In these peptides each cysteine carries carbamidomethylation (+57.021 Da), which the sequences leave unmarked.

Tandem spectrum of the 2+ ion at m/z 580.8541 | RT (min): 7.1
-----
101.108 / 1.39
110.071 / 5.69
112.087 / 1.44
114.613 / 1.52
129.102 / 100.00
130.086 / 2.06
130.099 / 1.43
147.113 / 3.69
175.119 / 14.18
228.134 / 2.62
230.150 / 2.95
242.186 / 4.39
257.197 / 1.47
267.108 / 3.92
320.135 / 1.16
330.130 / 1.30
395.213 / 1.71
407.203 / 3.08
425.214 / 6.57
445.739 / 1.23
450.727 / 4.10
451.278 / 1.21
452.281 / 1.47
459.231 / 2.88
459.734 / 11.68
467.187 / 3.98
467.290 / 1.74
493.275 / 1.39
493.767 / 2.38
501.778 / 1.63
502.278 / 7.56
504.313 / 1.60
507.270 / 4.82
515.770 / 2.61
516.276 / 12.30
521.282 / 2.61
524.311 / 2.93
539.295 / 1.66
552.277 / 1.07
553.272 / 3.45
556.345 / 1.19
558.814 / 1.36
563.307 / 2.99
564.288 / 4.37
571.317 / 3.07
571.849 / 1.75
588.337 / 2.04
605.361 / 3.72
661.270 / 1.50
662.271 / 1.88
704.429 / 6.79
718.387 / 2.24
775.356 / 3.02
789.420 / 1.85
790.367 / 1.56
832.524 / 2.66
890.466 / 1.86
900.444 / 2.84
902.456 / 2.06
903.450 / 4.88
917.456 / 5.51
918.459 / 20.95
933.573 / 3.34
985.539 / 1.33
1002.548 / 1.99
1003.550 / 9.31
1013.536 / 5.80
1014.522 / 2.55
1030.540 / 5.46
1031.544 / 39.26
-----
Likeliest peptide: LNTKVTGATKK (prob. 90%)
Modified residues: none; Elemental formula: C50H93N15O16; Calculated mass: 1159.6925 Da; Intensity explained: 36%; Bonds covered: 7 of 10; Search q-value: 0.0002; Protein match: Dihydrolipoyl dehydrogenase, mitochondrial (DLD, P09622); Residues: 274-284; Species: Homo sapiens; Observed mass: 1159.694 Da; Order not fixed by the main ion series: G7-K10
Marked peaks:
* 101.108 = K immonium
* 129.102 = y1-H2O
* 130.086 = y1-NH3
* 147.113 = y1
* 228.134 = b2
* 257.197 = y2-H2O
* 467.290 = y9++
* 504.313 = y5
* 524.311 = y10++
* 556.345 = b5
* 571.849 = precursor-H2O++
* 588.337 = y6-NH3
* 605.361 = y6
* 704.429 = y7
* 832.524 = y8
* 933.573 = y9

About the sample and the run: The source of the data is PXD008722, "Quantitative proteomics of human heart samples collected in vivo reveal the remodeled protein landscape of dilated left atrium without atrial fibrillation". This sample is of Homo sapiens origin. Conditions of this sample: material: right atrium biopsy; clinical group: mitral valve regurgitation; fraction: 1. Enzymatic digestion was performed using trypsin. MS instrument: Q Exactive | fragmentation: HCD.